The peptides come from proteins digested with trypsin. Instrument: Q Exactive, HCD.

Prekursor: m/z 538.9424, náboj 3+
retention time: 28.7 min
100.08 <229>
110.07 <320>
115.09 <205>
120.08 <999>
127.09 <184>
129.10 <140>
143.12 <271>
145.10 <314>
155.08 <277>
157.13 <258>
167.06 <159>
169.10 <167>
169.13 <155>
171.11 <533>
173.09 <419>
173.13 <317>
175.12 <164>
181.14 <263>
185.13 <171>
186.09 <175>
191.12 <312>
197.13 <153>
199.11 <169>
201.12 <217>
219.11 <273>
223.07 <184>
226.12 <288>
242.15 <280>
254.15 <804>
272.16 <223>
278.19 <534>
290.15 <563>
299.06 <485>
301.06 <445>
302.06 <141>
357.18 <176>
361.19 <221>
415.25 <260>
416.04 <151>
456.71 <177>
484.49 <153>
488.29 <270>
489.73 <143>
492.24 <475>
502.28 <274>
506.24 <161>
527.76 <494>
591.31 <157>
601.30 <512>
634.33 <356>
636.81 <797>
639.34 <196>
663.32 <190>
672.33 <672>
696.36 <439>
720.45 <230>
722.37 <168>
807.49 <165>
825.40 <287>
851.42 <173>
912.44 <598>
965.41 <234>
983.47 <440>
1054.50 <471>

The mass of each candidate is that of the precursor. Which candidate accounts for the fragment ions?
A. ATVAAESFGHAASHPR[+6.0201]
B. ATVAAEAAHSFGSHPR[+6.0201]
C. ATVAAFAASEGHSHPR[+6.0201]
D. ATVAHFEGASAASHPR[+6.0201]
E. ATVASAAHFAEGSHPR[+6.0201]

C. Matched ions (b and y): 9 for A, 9 for B, 17 for C, 8 for D and 8 for E.

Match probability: 99%
Fragment matches: H immonium at 110.07, F immonium at 120.08, int(VA-CO) at 143.12, a2 at 145.10, b2-H2O at 155.08, int(VA) at 171.11, b2 at 173.09, int(TV-CO) at 173.13, y1 at 181.14, int(AF-CO) at 191.12, int(TV) at 201.12, int(AF) at 219.11, int(VAA) at 242.15, b3-H2O at 254.15, b3 at 272.16, y2 at 278.19, int(AAF) at 290.15, int(AAFA) at 361.19, y3 at 415.25, y9^2 at 492.24, y4 at 502.28, y10^2 at 527.76, y11^2 at 601.30, y12^2 at 636.81, y5 at 639.34, y13-H2O^2 at 663.32, y13^2 at 672.33, y6 at 696.36, y7 at 825.40, y8 at 912.44, y9 at 983.47, y10 at 1054.50